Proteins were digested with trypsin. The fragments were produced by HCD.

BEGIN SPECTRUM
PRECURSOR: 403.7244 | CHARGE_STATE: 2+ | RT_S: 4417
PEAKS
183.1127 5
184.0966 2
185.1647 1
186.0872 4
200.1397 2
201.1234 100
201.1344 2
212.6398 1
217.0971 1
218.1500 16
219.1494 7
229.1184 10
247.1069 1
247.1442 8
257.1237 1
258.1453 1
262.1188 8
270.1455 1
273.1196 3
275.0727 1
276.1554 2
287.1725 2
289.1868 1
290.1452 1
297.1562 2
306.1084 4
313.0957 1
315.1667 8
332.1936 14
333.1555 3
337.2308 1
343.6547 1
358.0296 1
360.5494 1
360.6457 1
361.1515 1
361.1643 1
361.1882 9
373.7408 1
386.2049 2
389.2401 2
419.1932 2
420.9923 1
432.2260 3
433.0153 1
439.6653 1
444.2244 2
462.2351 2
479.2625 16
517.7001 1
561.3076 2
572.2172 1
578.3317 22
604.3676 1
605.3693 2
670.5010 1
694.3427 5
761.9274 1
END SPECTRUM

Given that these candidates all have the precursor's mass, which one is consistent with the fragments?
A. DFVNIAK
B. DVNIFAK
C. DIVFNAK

C: DIVFNAK.

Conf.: 0.95
Peak assignments:
186.0872 → int. NA
200.1397 → y2-H2O
201.1234 → a2
218.1500 → y2
219.1494 → int. VF-CO
229.1184 → b2
247.1442 → int. VF
262.1188 → int. FN
315.1667 → y3-NH3
332.1936 → y3
333.1555 → int. FNA
361.1882 → int. VFN
432.2260 → int. VFNA
462.2351 → y4-NH3
479.2625 → y4
561.3076 → y5-NH3
578.3317 → y5